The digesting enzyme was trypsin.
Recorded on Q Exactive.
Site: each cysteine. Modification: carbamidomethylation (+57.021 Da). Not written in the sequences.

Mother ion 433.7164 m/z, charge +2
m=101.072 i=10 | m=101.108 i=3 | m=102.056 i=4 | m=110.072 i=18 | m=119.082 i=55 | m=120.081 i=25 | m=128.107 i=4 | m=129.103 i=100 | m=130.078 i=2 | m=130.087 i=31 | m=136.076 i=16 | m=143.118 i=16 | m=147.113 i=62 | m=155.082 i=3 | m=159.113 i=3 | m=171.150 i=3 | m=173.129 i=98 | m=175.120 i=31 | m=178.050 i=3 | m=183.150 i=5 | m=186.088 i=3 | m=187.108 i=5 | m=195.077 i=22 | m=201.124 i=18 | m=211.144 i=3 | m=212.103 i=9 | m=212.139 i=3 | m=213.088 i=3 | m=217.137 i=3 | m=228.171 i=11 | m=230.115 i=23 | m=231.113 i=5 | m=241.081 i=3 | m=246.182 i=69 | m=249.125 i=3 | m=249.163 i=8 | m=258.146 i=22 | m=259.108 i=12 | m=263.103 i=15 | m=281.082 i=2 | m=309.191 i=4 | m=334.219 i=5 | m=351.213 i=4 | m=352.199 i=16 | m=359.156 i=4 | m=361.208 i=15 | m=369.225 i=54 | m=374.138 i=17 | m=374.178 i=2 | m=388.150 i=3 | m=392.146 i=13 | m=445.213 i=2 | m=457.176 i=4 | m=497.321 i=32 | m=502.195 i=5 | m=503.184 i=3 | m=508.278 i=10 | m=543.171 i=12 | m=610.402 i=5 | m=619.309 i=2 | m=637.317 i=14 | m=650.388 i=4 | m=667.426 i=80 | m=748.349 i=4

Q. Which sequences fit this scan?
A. TQEFDVK (near certain)

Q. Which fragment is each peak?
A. imm Q = 101.072, imm K = 101.108, imm E = 102.056, imm F = 120.081, y1-18 = 129.103, y1-17 = 130.087, y1 = 147.113, b2-18 = 212.103, b2-17 = 213.088, y2-18 = 228.171, b2 = 230.115, y2 = 246.182, b3 = 359.156, y3 = 361.208, internal EFD-18 = 374.138, internal EFD = 392.146, y4 = 508.278, y5-18 = 619.309, y5 = 637.317, y6-17 = 748.349

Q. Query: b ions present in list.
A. b2 and b3.

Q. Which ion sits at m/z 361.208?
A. Identity of m/z 361.208: y3 - the last 3 residues (DVK), charge 1+.